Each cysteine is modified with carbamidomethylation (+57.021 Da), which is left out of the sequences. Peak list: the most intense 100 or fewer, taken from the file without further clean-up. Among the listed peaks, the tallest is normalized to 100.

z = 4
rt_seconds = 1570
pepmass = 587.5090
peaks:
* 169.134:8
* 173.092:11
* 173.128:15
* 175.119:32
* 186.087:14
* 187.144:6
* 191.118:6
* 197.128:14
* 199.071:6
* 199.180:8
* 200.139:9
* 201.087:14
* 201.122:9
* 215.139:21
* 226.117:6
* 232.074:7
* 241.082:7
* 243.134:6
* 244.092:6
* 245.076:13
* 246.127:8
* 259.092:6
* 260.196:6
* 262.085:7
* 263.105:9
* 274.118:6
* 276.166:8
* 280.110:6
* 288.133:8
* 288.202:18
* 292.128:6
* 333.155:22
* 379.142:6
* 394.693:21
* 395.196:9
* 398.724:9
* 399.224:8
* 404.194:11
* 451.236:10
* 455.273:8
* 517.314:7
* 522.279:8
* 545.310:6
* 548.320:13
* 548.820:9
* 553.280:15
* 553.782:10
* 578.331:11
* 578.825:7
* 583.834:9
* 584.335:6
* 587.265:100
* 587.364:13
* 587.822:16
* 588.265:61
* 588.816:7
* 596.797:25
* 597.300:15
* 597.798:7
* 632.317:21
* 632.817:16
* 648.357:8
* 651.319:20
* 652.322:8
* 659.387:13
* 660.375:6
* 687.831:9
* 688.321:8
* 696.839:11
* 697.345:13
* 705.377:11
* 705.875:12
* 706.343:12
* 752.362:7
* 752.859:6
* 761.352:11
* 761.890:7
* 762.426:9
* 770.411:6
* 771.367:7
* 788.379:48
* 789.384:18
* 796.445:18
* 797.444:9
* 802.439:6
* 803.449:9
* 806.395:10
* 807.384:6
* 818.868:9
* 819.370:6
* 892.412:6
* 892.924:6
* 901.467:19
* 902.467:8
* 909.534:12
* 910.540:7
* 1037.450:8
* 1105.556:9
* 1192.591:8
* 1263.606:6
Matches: unidentified

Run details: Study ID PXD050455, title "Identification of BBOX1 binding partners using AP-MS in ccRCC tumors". The sample is from Homo sapiens. Experimental condition: material: cell-derived xenograft tumor; extract: HA-agarose immunoprecipitate, tryptic digest. The enzyme used for digestion was trypsin. The measurements used Q Exactive HF as the mass spectrometer and HCD for fragmentation.